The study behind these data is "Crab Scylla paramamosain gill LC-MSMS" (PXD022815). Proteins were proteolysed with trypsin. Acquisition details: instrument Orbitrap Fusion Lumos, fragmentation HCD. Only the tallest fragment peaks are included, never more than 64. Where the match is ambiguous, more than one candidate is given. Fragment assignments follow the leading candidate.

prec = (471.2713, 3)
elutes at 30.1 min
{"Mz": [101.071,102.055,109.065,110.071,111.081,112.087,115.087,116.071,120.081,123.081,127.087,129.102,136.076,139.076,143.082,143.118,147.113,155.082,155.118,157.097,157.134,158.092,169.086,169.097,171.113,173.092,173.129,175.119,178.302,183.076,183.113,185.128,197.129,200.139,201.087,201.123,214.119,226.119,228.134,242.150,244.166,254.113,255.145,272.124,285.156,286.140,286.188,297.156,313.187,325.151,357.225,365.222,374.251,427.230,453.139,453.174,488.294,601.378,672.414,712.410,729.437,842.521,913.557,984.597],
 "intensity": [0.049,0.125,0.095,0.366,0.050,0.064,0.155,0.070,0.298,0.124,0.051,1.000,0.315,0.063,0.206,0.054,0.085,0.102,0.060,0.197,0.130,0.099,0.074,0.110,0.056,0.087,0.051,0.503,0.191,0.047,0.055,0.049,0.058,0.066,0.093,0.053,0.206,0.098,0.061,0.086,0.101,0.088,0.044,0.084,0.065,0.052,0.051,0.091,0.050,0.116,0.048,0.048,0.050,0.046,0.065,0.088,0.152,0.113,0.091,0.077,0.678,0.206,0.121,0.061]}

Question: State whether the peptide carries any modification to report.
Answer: None to report.

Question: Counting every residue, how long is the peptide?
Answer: Peptide length = 15 residues.

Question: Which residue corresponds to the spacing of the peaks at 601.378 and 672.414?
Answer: They sit 71.036 apart, and that matches alanine (A) (residue mass 71.037).

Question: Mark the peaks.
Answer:
- immonium E, 102.055
- immonium R-NH3, 112.087
- internal-AA-CO, 115.087
- a2+, 129.102
- internal-AA, 143.082
- internal-IG-CO, 143.118
- b2+, 157.097
- internal-AI-CO, 157.134
- y1-NH3+, 158.092
- internal-IG, 171.113
- internal-EA-CO, 173.092
- y1+, 175.119
- internal-EA-H2O, 183.076
- internal-AI, 185.128
- internal-AK, 200.139
- internal-EA, 201.087
- internal-AAA, 214.119
- internal-IN, 228.134
- internal-AIG, 242.150
- internal-EAA-H2O, 254.113
- internal-EAA, 272.124
- internal-AAAA, 285.156
- b3+, 286.140
- y2-NH3+, 286.188
- internal-AAIG, 313.187
- y3-NH3+, 357.225
- y7++, 365.222
- y3+, 374.251
- y4+, 488.294
- y5+, 601.378
- y6+, 672.414
- y7-NH3+, 712.410
- y7+, 729.437
- y8+, 842.521
- y9+, 913.557
- y10+, 984.597

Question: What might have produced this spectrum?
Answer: GVEAAAAIGAINAKR (very strong, 99%)

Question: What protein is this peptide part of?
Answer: limulus clotting factor C (O3P69_007128, A0AAW0V3Y5), residues 123 to 137.

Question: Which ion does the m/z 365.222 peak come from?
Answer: Ion: y7++. m/z: 365.222. Corresponds to the last 7 residues (GAINAKR), charge 2+.